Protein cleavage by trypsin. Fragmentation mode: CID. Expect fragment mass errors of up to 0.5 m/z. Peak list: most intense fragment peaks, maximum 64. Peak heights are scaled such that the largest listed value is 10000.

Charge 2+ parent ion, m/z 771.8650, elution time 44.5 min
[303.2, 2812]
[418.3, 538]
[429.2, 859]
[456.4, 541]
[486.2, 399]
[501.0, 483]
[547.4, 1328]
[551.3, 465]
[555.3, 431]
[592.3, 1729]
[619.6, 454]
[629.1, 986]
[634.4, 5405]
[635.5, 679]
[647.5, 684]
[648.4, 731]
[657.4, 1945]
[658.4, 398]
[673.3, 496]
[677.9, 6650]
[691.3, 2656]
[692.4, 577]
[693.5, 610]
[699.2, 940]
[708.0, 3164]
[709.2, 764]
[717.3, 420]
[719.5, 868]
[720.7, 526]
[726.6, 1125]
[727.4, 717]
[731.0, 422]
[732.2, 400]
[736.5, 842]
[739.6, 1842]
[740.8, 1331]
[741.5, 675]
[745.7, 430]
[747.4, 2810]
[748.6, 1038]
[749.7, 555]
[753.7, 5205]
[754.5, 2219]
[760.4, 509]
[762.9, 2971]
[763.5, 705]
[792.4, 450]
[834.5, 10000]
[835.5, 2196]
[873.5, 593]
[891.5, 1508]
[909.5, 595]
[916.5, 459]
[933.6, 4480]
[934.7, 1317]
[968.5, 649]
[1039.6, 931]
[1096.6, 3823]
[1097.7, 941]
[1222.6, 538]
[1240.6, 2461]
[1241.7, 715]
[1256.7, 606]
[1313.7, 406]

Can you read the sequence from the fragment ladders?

The neutral mass calculated from the precursor m/z 771.8650 and charge 2+ is 1541.715 Da.

y series, C-terminal residue first, counted from water plus a proton (19.018):
y2 303.2: +284.2 = a gap that could be F + H, or H + M(+15.99), or K/Q + R
y3 418.3: +115.1 = D
y4 547.4: +129.1 = E
y5 634.4: +87.0 = S
y6 747.4: +113.0 = L/I
y7 834.5: +87.1 = S
y8 933.6: +99.1 = V
y9 1096.6: +163.0 = Y
y10 1256.7: +160.1 = C(+57.02)
y11 1313.7: +57.0 = G
From the last y ion to the whole peptide (MH+): 229.0 = a gap that could be D + N, or K/Q + T

b ladder, starting at 1.007 for a proton, read from the N-terminus:
b 909.5: +908.5 = an unresolved gap
b 1240.6: +331.1 = an unresolved gap
Last b ion to whole peptide (MH+, less water): 284.1 = a gap that could be F + H, or H + M(+15.99), or K/Q + R

Putting the steps together: (229.0 Da)GC(cam)YVSLSED(284.2 Da). This is not a full sequence. Any L could be I.

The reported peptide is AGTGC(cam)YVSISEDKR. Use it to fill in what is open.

AGT weighs 229.106, for the gap of 229.0.
KR weighs 284.196, for the gap of 284.2.
Total: 1541.714 Da calculated, 1541.715 Da from the precursor.

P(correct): 99%
Ions assigned: 303.2 [y2], 418.3 [y3], 429.2 [b5-H2O], 547.4 [y4], 592.3 [b6-H2O], 629.1 [y10++], 634.4 [y5], 635.5 [y5 M+1], 657.4 [y11++], 691.3 [b7-H2O], 692.4 [b7-H2O M+1], 708.0 [y12++], 736.5 [y13++], 747.4 [y6], 748.6 [y6 M+1], 762.9 [prec-H2O++], 834.5 [y7], 835.5 [y7 M+1], 891.5 [b9-H2O], 909.5 [b9], 916.5 [y8-NH3], 933.6 [y8], 934.7 [y8 M+1], 968.5 [a10], 1096.6 [y9], 1097.7 [y9 M+1], 1222.6 [b12-H2O], 1240.6 [b12], 1241.7 [b12 M+1], 1256.7 [y10], 1313.7 [y11]